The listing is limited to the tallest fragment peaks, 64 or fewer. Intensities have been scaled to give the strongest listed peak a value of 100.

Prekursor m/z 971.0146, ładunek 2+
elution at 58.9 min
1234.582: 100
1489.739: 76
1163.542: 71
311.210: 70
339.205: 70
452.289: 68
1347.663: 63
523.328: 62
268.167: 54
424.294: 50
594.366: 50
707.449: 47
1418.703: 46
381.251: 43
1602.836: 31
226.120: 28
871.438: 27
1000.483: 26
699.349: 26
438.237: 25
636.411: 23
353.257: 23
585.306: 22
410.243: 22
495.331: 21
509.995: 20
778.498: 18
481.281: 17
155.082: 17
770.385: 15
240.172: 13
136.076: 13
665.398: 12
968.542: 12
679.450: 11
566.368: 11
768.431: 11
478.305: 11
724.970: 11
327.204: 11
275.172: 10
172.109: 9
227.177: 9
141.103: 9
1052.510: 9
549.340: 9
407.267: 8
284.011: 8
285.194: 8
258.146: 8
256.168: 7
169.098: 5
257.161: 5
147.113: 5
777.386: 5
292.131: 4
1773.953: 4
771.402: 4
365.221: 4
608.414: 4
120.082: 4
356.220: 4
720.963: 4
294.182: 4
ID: APGLIAALAYETANFYQK
Confidence in the match: almost certain, 99%
Modifications: none
Chemical formula: C91H137N21O26
Monoisotopic mass: 1940.0044 Da
Share of listed intensity explained: 81%
Bond coverage: 16 of 17
From protein: BRO1 domain-containing protein BROX (BROX, Q5VW32)
Taxon: Homo sapiens
Observed mass: 1940.015 Da
Order not fixed by the main ion series: A1-P2
Peak identities:
y(10)	1234.582
y(13)	1489.739
y(9)	1163.542
a(4)	311.210
b(4)	339.205
b(5)	452.289
y(11)	1347.663
b(6)	523.328
internal PGL	268.167
a(5)	424.294
b(7)	594.366
b(8)	707.449
y(12)	1418.703
internal PGLI	381.251
y(14)	1602.836
b(3)	226.120
y(7)	871.438
y(8)	1000.483
y(5)	699.349
y(3)	438.237
y(4)	585.306
a(6)	495.331
internal PG	155.082
y(6)	770.385
imm. Y	136.076
a(8)	679.450
a(7)	566.368
internal AALA	327.204
y(2)	275.172
internal LI	227.177
a(2)	141.103
y(2)-NH3	258.146
internal IAA	256.168
b(2)	169.098
y(2)-H2O	257.161
y(1)	147.113
internal YQ	292.131
imm. F	120.082

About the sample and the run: Sample organism: Homo sapiens. Ion dissociation was performed by HCD.